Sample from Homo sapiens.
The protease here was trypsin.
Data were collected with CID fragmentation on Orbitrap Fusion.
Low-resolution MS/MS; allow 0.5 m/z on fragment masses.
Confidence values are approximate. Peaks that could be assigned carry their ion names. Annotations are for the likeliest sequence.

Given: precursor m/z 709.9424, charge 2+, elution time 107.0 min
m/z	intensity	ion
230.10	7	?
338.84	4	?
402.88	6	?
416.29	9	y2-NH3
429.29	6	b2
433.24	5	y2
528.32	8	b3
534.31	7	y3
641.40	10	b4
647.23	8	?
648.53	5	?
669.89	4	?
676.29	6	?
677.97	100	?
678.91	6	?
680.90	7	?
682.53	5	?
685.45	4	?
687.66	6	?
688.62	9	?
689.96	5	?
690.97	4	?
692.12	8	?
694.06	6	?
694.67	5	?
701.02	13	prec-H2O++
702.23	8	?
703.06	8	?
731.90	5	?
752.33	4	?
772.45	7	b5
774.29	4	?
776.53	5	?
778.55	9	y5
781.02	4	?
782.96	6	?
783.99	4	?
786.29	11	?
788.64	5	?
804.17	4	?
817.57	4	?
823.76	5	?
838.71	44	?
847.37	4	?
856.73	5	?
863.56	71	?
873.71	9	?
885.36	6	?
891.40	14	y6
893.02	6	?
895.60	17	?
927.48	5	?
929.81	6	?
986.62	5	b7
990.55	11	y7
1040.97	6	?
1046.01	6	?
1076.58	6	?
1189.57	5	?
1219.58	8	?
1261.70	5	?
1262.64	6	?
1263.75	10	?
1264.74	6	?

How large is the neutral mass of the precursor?
The m/z less the proton mass (1.00728), all multiplied by 2, is 1417.870 Da.

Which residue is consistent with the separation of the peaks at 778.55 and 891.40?
Between the peaks lies a gap of 112.85, matching leucine or isoleucine (L/I), for which the residue mass is 113.08.

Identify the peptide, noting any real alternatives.
* (tmt)-AQVLMLTGK(tmt), very high, 99%

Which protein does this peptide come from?
Tetratricopeptide repeat protein 5 (TTC5, Q8N0Z6), residues 68 to 76.

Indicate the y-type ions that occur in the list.
y2, y3, y5, y6 and y7.

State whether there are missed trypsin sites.
Zero.

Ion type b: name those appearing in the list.
b2, b3, b4, b5 and b7.